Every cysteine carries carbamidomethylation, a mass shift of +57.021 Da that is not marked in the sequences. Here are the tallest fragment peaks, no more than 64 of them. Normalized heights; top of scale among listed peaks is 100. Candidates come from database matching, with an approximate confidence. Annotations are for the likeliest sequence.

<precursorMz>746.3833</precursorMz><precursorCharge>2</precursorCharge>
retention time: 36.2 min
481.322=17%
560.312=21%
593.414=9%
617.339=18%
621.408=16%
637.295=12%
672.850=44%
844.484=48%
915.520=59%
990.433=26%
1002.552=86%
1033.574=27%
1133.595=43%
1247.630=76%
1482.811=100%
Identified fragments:
y13^2+	672.850
y8	844.484
y9	915.520
b10	990.433
y10	1002.552
y11	1133.595
y12	1247.630
Sequences that fit:
  FPNMSAGAVDLLEK | 99%
Modified residues: none; Molecular formula: C66H106N16O21S; Monoisotopic mass: 1490.7439 Da; Mass error: +5.4 ppm; Explained intensity: 63%; Bond coverage: 7 of 13; Residues whose order the peaks leave open: G7-D10, L11-K14

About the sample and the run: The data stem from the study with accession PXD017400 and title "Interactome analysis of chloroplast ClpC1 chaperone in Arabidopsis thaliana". This one is from Arabidopsis thaliana. Conditions of this sample: material: rosette leaf, StrepTactin affinity eluate. Digestion protease: trypsin. What were the spectra measured on? Q Exactive.